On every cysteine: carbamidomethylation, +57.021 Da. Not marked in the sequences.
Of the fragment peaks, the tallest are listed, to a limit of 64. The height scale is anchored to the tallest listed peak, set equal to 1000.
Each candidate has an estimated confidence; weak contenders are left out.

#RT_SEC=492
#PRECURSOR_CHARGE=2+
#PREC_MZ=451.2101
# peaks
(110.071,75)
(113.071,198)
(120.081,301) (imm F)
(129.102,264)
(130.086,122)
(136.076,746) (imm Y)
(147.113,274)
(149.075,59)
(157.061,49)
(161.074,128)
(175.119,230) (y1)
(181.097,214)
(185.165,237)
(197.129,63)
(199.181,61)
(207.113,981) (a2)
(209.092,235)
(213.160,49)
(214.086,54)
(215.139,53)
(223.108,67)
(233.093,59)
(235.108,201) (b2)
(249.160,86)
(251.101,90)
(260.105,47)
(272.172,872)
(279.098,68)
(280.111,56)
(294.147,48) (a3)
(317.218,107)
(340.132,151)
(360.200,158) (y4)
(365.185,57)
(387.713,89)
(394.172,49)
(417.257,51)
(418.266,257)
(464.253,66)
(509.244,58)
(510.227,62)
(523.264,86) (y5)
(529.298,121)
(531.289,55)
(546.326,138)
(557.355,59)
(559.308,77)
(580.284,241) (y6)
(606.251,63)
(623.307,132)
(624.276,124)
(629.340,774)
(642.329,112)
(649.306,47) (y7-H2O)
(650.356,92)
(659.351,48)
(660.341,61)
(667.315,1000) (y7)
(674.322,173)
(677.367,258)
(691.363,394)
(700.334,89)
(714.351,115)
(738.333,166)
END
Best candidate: SFSGYGGAR
Confidence: almost certain, 99%
Error: -3.7 ppm | Matched intensity: 35% | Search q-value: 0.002 | Observed mass: 900.406 Da

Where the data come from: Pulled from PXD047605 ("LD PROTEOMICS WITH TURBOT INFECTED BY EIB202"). The sample analysed here came from Scophthalmus maximus. Turbot were injected intraperitoneally with PBS, live Edwardsiella piscicida EIB202, or inactivated EIB202 to test how immune stimulation changes the liver lipid droplet proteome. Liver lipid droplets were isolated 48 hours after injection and analysed by label-free quantitative proteomics. Sample conditions: material: liver lipid droplets; time: 48 hours post-injection; treatment: PBS injection (control). Proteolytic enzyme: trypsin. MS/MS on Q Exactive HF, fragmentation by HCD.